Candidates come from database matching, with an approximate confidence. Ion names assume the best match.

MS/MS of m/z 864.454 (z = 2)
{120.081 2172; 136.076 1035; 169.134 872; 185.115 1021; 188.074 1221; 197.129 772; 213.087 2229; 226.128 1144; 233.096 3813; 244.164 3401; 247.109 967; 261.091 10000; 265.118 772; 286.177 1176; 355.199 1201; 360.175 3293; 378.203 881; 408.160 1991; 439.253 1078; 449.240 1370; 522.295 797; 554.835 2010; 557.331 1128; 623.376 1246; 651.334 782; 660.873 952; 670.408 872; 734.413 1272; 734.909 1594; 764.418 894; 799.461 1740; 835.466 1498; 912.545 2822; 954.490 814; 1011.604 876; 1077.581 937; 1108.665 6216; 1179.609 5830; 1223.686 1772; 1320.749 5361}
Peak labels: 244.164 y2; 557.331 y5; 670.408 y6; 799.461 y7; 912.545 y8; 1011.604 y9; 1108.665 y10; 554.835 y10^2; 1223.686 y11; 1320.749 y12; 660.873 y12^2; 734.413 y13^2; 261.091 b2; 408.160 b3; 355.199 y3-H2O; 233.096 a2; 169.134 internal-PV-CO; 197.129 internal-PV; 213.087 internal-PD; 439.253 internal-PVIE; 522.295 internal-PDPVI; 623.376 internal-PVIEIA; 651.334 internal-PDPVIE; 120.081 immonium F; 734.909 y13^2 M+1
Candidate: MEFPDPVIEIAIEPK - 99%
Molecular formula: C80H126N16O24S
Theoretical neutral mass: 1726.8852 Da
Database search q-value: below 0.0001
From protein: Elongation factor G (fusA, Q57CQ5)
Position in protein: 405-419
Protein's organism: Brucella abortus
Precursor neutral mass: 1726.893 Da
Residues whose order the peaks leave open: M1-E2, A11-E13, P14-K15

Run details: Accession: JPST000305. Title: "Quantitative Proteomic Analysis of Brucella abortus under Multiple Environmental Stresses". Material from Brucella abortus was analysed. Recorded for this sample: strain: 104-M; material: cells. Proteins were digested with trypsin. Instrument: Q Exactive.